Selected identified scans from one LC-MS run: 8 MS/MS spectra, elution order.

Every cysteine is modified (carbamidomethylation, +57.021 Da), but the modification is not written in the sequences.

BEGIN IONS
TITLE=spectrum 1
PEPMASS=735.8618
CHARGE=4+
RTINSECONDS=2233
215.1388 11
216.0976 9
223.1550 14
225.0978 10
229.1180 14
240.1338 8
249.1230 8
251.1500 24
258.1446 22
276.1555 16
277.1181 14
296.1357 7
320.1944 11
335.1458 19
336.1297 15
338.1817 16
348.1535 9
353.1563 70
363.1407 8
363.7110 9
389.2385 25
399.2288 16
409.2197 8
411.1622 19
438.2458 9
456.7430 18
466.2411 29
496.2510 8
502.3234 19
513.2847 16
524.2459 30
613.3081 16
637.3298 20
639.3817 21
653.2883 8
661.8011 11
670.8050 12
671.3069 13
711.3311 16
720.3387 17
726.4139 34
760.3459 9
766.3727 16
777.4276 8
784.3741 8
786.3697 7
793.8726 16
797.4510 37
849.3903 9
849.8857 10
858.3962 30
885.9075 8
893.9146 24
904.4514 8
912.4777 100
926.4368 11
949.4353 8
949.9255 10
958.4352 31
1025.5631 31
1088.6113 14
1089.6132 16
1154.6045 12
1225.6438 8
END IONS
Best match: TNHLFM[Oxidation]TGPSHTVFEAEIDASHILEK
Certainty: firm
Precursor mass error: +1.9 ppm
Peak assignments:
- 276.1555: y2
- 389.2385: y3
- 502.3234: y4
- 639.3817: y5
- 320.1944: y5++
- 726.4139: y6
- 363.7110: y6++
- 797.4510: y7
- 399.2288: y7++
- 912.4777: y8
- 456.7430: y8++
- 1025.5631: y9
- 513.2847: y9++
- 1154.6045: y10
- 1225.6438: y11
- 409.2197: y11+++
- 216.0976: b2
- 353.1563: b3
- 466.2411: b4
- 613.3081: b5
- 760.3459: b6
- 670.8050: b12++
- 720.3387: b13++
- 793.8726: b14++
- 858.3962: b15++
- 893.9146: b16++
- 958.4352: b17++
- 258.1446: y2-H2O
- 335.1458: b3-H2O
- 336.1297: b3-NH3
- 661.8011: b12-H2O++
- 711.3311: b13-H2O++
- 849.3903: b15-H2O++
- 849.8857: b15-NH3++
- 949.4353: b17-H2O++
- 949.9255: b17-NH3++
- 438.2458: a4
- 223.1550: internal HL-CO
- 225.0978: internal SH
- 229.1180: internal ID
- 249.1230: internal FE-CO
- 251.1500: internal HL
- 277.1181: internal FE
- 296.1357: internal ASH
- 338.1817: internal HTV
- 348.1535: internal FEA
- 411.1622: internal DASH
- 671.3069: b12++ isotope

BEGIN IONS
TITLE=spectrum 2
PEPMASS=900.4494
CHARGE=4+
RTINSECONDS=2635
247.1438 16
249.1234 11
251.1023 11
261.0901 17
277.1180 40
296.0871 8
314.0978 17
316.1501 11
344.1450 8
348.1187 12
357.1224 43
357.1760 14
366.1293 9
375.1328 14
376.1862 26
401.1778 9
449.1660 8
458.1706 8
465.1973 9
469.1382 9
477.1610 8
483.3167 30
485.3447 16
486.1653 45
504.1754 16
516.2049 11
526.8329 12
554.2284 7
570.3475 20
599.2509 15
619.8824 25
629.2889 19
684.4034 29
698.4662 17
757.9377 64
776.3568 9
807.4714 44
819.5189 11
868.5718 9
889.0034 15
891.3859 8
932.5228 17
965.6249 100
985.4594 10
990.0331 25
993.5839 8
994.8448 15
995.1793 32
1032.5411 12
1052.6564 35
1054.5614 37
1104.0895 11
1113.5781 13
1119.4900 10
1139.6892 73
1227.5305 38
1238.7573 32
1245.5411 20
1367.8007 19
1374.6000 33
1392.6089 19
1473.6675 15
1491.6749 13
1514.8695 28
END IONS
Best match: EMNEILDREDFVEDSYVFEVSSPGLGRPLKK
Certainty: firm
Precursor mass error: +0.7 ppm
Peak assignments:
- 485.3447: y4
- 698.4662: y6
- 868.5718: y8
- 965.6249: y9
- 483.3167: y9++
- 1052.6564: y10
- 526.8329: y10++
- 1139.6892: y11
- 570.3475: y11++
- 1238.7573: y12
- 619.8824: y12++
- 1367.8007: y13
- 684.4034: y13++
- 1514.8695: y14
- 757.9377: y14++
- 807.4714: y15++
- 889.0034: y16++
- 932.5228: y17++
- 990.0331: y18++
- 1054.5614: y19++
- 1104.0895: y20++
- 994.8448: y26+++
- 1032.5411: y27+++
- 1113.5781: y29+++
- 261.0901: b2
- 375.1328: b3
- 504.1754: b4
- 1245.5411: b10
- 1392.6089: b11
- 1491.6749: b12
- 357.1224: b3-H2O
- 486.1653: b4-H2O
- 599.2509: b5-H2O
- 1227.5305: b10-H2O
- 1374.6000: b11-H2O
- 1473.6675: b12-H2O
- 247.1438: internal FV
- 249.1234: internal FE-CO
- 251.1023: internal SY
- 277.1180: internal FE
- 316.1501: internal EVS
- 344.1450: internal VED
- 348.1187: internal DSY-H2O
- 357.1760: internal NEI
- 366.1293: internal DSY
- 376.1862: internal FVE
- 401.1778: internal DRE
- 465.1973: internal DSYV
- 516.2049: internal DRED
- 995.1793: y26+++ isotope

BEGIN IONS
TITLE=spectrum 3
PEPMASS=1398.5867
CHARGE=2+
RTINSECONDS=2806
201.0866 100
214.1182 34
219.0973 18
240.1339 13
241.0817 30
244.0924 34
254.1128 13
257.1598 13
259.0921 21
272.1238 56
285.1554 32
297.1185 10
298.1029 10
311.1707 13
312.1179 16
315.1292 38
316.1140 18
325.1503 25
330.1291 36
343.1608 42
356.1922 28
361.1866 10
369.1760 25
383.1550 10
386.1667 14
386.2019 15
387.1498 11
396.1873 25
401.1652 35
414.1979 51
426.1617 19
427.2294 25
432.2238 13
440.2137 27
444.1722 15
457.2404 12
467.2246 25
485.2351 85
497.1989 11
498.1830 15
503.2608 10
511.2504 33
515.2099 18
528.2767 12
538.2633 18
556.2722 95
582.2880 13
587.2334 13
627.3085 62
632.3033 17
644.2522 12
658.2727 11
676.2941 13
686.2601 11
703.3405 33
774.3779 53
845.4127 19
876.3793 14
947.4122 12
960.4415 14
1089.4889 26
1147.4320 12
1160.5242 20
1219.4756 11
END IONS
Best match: AAAAEAAAFADEAAEAEDSTAENEAAEEA
Certainty: good
Precursor mass error: +2.1 ppm
Peak assignments:
- 219.0973: y2
- 214.1182: b3
- 285.1554: b4
- 414.1979: b5
- 485.2351: b6
- 556.2722: b7
- 627.3085: b8
- 774.3779: b9
- 845.4127: b10
- 960.4415: b11
- 1089.4889: b12
- 1160.5242: b13
- 201.0866: y2-H2O
- 330.1291: y3-H2O
- 401.1652: y4-H2O
- 396.1873: b5-H2O
- 467.2246: b6-H2O
- 538.2633: b7-H2O
- 257.1598: a4
- 386.2019: a5
- 457.2404: a6
- 528.2767: a7
- 241.0817: internal EE-H2O
- 244.0924: internal EN
- 254.1128: internal AAE-H2O
- 259.0921: internal EE
- 272.1238: internal AAE
- 297.1185: internal AEN-H2O
- 298.1029: internal ADE-H2O
- 315.1292: internal AEN
- 316.1140: internal ADE
- 343.1608: internal AAAE
- 361.1866: internal AAAF
- 386.1667: internal NEAA
- 387.1498: internal ADEA
- 444.1722: internal AENE

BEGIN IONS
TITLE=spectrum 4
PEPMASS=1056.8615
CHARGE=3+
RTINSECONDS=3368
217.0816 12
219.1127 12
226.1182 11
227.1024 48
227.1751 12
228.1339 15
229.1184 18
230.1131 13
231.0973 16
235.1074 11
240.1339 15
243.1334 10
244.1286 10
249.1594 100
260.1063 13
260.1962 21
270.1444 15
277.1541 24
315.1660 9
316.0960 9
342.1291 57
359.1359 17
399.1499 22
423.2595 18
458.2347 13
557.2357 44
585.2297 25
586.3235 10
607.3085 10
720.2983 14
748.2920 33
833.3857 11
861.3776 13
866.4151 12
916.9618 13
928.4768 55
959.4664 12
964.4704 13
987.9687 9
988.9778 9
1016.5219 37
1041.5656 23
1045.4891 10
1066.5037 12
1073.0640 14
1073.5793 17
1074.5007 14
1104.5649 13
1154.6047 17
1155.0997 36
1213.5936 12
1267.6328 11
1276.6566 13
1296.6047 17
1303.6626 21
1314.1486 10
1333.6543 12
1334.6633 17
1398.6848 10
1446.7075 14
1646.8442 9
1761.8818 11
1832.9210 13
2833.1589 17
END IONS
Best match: LYPEDGWYISLANGGTKFDLPSGTYYIK
Certainty: good
Precursor mass error: +4.3 ppm
Peak assignments:
- 260.1962: y2
- 423.2595: y3
- 586.3235: y4
- 928.4768: y8
- 1041.5656: y9
- 1303.6626: y11
- 1646.8442: y15
- 1016.5219: y19++
- 1073.0640: y20++
- 1154.6047: y21++
- 1333.6543: y24++
- 1446.7075: y26++
- 277.1541: b2
- 861.3776: b7
- 1267.6328: y23-NH3++
- 249.1594: a2
- 833.3857: a7
- 342.1291: internal PED
- 359.1359: internal DGW
- 399.1499: internal PEDG
- 585.2297: internal PEDGW
- 748.2920: internal PEDGWY
- 1155.0997: y21++ isotope

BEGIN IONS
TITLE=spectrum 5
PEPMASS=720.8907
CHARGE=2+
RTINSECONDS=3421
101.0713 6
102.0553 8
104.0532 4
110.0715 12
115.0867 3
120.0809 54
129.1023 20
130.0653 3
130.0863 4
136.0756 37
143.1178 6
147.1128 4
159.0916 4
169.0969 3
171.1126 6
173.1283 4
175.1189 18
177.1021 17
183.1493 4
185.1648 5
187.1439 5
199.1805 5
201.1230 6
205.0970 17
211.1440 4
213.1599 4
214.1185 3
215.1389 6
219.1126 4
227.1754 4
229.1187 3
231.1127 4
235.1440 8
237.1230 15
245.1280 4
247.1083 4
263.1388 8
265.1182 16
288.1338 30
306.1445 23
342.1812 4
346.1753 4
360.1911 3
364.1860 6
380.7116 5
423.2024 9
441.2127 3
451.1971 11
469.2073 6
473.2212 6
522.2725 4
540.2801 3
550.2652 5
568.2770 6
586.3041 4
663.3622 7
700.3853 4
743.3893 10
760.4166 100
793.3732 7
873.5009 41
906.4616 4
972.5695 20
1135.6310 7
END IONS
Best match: GFTYVIPPFMIR
Certainty: firm
Precursor mass error: +2.3 ppm
Peak assignments:
- 175.1189: y1
- 663.3622: y5
- 760.4166: y6
- 380.7116: y6++
- 873.5009: y7
- 972.5695: y8
- 1135.6310: y9
- 205.0970: b2
- 306.1445: b3
- 469.2073: b4
- 568.2770: b5
- 743.3893: y6-NH3
- 288.1338: b3-H2O
- 451.1971: b4-H2O
- 550.2652: b5-H2O
- 177.1021: a2
- 441.2127: a4
- 540.2801: a5
- 183.1493: internal IP-CO
- 185.1648: internal VI-CO
- 211.1440: internal IP
- 213.1599: internal VI
- 235.1440: internal YV-CO
- 237.1230: internal TY-CO
- 245.1280: internal PF
- 247.1083: internal TY-H2O
- 263.1388: internal YV
- 265.1182: internal TY
- 342.1812: internal PPF
- 346.1753: internal TYV-H2O
- 364.1860: internal TYV
- 473.2212: internal PPFM
- 586.3041: internal PPFMI
- 104.0532: imm. M
- 120.0809: imm. F
- 136.0756: imm. Y

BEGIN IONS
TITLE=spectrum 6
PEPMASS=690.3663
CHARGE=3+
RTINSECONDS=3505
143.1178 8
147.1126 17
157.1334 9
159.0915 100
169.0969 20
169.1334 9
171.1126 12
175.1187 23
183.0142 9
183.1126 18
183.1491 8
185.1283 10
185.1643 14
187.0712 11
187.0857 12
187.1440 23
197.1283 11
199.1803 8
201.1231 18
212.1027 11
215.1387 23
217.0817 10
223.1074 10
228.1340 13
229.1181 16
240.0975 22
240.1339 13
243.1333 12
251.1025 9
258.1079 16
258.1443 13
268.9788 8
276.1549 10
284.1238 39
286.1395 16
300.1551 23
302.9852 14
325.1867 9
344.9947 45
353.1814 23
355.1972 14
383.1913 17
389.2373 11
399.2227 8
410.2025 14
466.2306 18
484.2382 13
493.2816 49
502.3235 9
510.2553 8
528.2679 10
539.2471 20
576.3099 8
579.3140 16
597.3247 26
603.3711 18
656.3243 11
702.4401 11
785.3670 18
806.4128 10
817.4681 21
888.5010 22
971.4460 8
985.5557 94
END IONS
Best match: EQLGEVEWLPADVTLIEK
Certainty: firm
Precursor mass error: +2.0 ppm
Peak assignments:
- 147.1126: y1
- 276.1549: y2
- 389.2373: y3
- 502.3235: y4
- 603.3711: y5
- 702.4401: y6
- 817.4681: y7
- 888.5010: y8
- 985.5557: y9
- 493.2816: y9++
- 258.1079: b2
- 656.3243: b6
- 785.3670: b7
- 971.4460: b8
- 258.1443: y2-H2O
- 240.0975: b2-H2O
- 353.1814: b3-H2O
- 410.2025: b4-H2O
- 539.2471: b5-H2O
- 143.1178: internal LG-CO
- 169.0969: internal PA
- 171.1126: internal LG
- 183.1126: internal VT-H2O
- 187.0712: internal GE
- 187.1440: internal TL-CO
- 197.1283: internal TL-H2O
- 201.1231: internal VT
- 215.1387: internal TL
- 229.1181: internal EV
- 243.1333: internal IE
- 284.1238: internal PAD
- 286.1395: internal GEV
- 300.1551: internal LGE
- 383.1913: internal PADV
- 399.2227: internal LGEV
- 484.2382: internal PADVT
- 597.3247: internal PADVTL
- 159.0915: imm. W

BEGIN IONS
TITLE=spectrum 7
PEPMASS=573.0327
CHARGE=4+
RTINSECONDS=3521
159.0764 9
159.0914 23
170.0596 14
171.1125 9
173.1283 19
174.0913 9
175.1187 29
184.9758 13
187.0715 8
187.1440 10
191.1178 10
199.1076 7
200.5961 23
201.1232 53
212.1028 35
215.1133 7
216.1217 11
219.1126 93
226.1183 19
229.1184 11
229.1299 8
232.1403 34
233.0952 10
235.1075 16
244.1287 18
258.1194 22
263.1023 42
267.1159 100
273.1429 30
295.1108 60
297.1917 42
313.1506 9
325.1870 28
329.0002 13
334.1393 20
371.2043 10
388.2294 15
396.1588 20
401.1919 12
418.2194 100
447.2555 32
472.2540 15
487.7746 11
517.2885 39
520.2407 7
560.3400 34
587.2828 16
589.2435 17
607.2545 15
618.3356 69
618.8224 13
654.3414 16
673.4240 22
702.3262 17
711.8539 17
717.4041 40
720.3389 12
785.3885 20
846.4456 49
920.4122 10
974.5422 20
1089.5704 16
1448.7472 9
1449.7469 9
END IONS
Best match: YMTPGGIFDAFDKEVTVWGR
Certainty: firm
Precursor mass error: +3.5 ppm
Peak assignments:
- 175.1187: y1
- 232.1403: y2
- 418.2194: y3
- 517.2885: y4
- 618.3356: y5
- 717.4041: y6
- 846.4456: y7
- 974.5422: y8
- 487.7746: y8++
- 1089.5704: y9
- 618.8224: y10++
- 654.3414: y11++
- 711.8539: y12++
- 785.3885: y13++
- 295.1108: b2
- 396.1588: b3
- 607.2545: b6
- 720.3389: b7
- 215.1133: y2-NH3
- 401.1919: y3-NH3
- 589.2435: b6-H2O
- 702.3262: b7-H2O
- 267.1159: a2
- 159.0764: internal DA-CO
- 171.1125: internal GI
- 173.1283: internal VT-CO
- 187.0715: internal DA
- 191.1178: internal AF-CO
- 199.1076: internal TP
- 201.1232: internal VT
- 212.1028: internal PGG
- 219.1126: internal AF
- 229.1184: internal EV
- 233.0952: internal MT
- 235.1075: internal FD-CO
- 244.1287: internal DK
- 263.1023: internal FD
- 313.1506: internal TPGG
- 325.1870: internal PGGI
- 334.1393: internal FDA
- 472.2540: internal PGGIF
- 520.2407: internal FDKE
- 587.2828: internal PGGIFD
- 159.0914: imm. W

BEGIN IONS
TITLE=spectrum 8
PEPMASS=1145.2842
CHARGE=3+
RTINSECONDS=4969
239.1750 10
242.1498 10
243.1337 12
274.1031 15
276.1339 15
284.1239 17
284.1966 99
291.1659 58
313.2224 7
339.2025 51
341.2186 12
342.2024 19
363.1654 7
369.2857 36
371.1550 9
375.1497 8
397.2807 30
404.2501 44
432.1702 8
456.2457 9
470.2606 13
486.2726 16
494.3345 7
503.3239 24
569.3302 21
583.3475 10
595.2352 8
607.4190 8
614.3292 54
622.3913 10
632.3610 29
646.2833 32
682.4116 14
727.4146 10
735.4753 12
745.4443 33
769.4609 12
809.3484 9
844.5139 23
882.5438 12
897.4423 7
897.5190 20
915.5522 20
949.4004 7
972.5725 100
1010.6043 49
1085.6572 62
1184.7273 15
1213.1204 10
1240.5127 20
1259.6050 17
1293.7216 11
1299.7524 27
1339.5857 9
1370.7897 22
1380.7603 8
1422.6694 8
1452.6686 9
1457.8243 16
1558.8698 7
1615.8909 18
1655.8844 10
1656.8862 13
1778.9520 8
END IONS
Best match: LGLIPLQFQPGESFQYGTSADVLGAVIEVISGK
Certainty: firm
Precursor mass error: +3.7 ppm
Peak assignments:
- 291.1659: y3
- 404.2501: y4
- 503.3239: y5
- 632.3610: y6
- 745.4443: y7
- 844.5139: y8
- 915.5522: y9
- 972.5725: y10
- 1085.6572: y11
- 1184.7273: y12
- 1299.7524: y13
- 1370.7897: y14
- 1457.8243: y15
- 1558.8698: y16
- 1615.8909: y17
- 1778.9520: y18
- 284.1966: b3
- 397.2807: b4
- 494.3345: b5
- 607.4190: b6
- 735.4753: b7
- 882.5438: b8
- 1010.6043: b9
- 1293.7216: b12
- 1380.7603: b13
- 1655.8844: b15
- 369.2857: a4
- 242.1498: internal LQ
- 243.1337: internal IE
- 274.1031: internal GES
- 276.1339: internal QF
- 284.1239: internal PGE
- 339.2025: internal PLQ
- 341.2186: internal VLGA
- 342.2024: internal VIE
- 363.1654: internal SFQ
- 371.1550: internal PGES
- 375.1497: internal TSAD
- 486.2726: internal PLQF
- 614.3292: internal PLQFQ
- 646.2833: internal PGESFQ
- 1656.8862: b15 isotope

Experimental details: The biological material was derived from Roseburia intestinalis L1-82. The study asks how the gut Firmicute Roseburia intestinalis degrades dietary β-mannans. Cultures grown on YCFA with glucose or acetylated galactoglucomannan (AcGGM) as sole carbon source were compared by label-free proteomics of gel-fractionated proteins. Sample details: strain: L1-82; genome: PRJNA30005; medium: YCFA with 0.5% glucose; time: mid-exponential phase. For digestion, trypsin was used. Spectra were recorded on Q Exactive using HCD fragmentation.